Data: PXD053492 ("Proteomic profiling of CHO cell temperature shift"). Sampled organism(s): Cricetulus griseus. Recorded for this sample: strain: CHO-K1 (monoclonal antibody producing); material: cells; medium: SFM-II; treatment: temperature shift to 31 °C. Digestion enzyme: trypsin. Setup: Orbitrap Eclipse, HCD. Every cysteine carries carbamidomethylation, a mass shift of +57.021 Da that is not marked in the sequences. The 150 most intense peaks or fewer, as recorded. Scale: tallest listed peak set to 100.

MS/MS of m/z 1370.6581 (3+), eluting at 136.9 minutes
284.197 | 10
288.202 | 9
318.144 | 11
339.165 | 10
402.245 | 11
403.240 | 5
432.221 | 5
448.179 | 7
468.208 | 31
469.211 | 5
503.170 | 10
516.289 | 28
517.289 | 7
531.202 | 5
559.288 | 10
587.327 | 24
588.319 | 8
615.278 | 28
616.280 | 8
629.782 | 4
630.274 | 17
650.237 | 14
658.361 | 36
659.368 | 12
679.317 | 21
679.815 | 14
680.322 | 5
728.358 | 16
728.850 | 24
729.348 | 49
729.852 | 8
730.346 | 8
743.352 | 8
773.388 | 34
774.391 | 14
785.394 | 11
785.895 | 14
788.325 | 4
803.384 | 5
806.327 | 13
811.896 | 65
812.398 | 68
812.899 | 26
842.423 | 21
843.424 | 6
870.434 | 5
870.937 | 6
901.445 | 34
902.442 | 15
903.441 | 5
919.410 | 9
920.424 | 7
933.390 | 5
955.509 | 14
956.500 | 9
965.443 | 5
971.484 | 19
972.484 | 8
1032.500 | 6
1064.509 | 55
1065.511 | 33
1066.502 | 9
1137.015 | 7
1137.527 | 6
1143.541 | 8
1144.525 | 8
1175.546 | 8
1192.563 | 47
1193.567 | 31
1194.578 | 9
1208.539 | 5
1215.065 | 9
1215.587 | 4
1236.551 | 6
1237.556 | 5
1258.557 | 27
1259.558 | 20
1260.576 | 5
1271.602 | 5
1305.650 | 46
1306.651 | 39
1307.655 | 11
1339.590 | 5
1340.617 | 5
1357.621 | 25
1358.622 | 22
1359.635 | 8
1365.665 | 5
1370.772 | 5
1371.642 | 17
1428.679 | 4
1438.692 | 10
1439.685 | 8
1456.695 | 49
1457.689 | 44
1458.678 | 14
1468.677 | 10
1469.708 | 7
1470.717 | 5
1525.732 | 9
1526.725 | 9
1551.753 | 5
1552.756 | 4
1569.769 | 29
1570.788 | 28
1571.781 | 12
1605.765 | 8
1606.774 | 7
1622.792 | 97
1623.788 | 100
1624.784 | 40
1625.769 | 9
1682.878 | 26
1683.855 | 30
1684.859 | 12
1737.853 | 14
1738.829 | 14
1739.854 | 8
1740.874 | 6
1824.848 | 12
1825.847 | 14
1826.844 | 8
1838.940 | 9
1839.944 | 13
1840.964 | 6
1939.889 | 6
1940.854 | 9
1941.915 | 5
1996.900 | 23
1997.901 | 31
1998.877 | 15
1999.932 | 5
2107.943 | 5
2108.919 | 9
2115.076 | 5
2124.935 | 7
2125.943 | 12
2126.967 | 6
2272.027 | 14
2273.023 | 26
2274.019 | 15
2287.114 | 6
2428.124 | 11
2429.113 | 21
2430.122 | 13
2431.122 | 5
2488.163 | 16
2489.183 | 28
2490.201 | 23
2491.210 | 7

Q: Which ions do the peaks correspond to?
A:
ion	m/z
y2	288.202
y3	402.245
y4	516.289
y5	587.327
y6	658.361
y7	773.388
y8	901.445
y9	1064.509
y10	1192.563
y11	1305.650
y13	1525.732
y14	1622.792
y14^2	811.896
y16	1824.848
y17	1939.889
y18	1996.900
y19	2124.935
y20	2272.027
y22	2428.124
b3	339.165
b4	468.208
b5	615.278
b6	728.358
b8	971.484
b10	1143.541
b11	1258.557
b11^2	629.782
b12	1357.621
b12^2	679.317
b13	1456.695
b13^2	728.850
b14	1569.769
b14^2	785.394
b15	1682.878
b16	1739.854
b16^2	870.434
b17	1838.940
b23	2488.163
y10-NH3	1175.546
y14-NH3	1605.765
y14-NH3^2	803.384
y19-NH3	2107.943
y35-NH3^2	1941.915
b12-NH3	1340.617
b13-H2O	1438.692
b14-H2O	1551.753
int. IIG	284.197
int. PGY	318.144
int. GVFQ	432.221
int. FQGD	448.179
int. PGYLQ	559.288
b4 isotope	469.211
y4 isotope	517.289
b5 isotope	616.280
y6 isotope	659.368
b12^2 isotope	679.815
b12^2 2nd isotope	680.322
y7 isotope	774.391
b14^2 isotope	785.895
y14^2 isotope	812.398
y14^2 2nd isotope	812.899
b16^2 isotope	870.937
y8 isotope	902.442
y8 2nd isotope	903.441
b8 isotope	972.484
y9 isotope	1065.511
y10 isotope	1193.567
y10 2nd isotope	1194.578
b11 isotope	1259.558
y11 isotope	1306.651
y11 2nd isotope	1307.655
b12 isotope	1358.622
b12 2nd isotope	1359.635
b13-H2O isotope	1439.685
b13 isotope	1457.689
y13 isotope	1526.725
b14-H2O isotope	1552.756
y14-NH3 isotope	1606.774
y14 isotope	1623.788
y14 2nd isotope	1624.784
y16 isotope	1825.847
y16 2nd isotope	1826.844
b17 isotope	1839.944
y18 isotope	1997.901
y19 isotope	2125.943
y20 isotope	2273.023
y20 2nd isotope	2274.019
y22 isotope	2429.113
y22 2nd isotope	2430.122
y22 3rd isotope	2431.122
b23 isotope	2489.183
b23 2nd isotope	2490.201
b23 3rd isotope	2491.210

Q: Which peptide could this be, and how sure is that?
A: [Gln->pyro-Glu]-QVQEFLKDGDDVVIIGVFQGDSDPGYLQYQDAANNLR
Probability correct: 0.99

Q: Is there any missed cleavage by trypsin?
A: 1, on the C-terminal side of K7.

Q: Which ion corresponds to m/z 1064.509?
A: The signal at m/z 1064.509 corresponds to y9, namely the last 9 residues (YQDAANNLR), charge 1+.